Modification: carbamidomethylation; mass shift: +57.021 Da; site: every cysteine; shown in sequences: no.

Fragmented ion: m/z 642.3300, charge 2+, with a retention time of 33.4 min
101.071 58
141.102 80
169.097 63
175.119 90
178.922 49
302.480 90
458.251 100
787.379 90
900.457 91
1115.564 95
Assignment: APSQLNSQPWR (prob. 99%)
Monoisotopic mass: 1282.6418 Da; Mass error: +2.8 ppm; Share of listed intensity explained: 83%; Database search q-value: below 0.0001
Annotation: y1 (175.119) | y3 (458.251) | y6 (787.379) | y7 (900.457) | y9 (1115.564) | b2 (169.097) | a2 (141.102) | Q immonium (101.071)

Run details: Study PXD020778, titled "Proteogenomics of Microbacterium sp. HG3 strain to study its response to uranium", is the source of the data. Taxon: Microbacterium sp. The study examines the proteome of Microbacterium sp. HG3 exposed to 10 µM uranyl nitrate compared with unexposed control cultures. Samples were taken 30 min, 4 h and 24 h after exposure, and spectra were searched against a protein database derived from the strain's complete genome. Cleavage enzyme: trypsin. Acquisition was done on Q Exactive HF.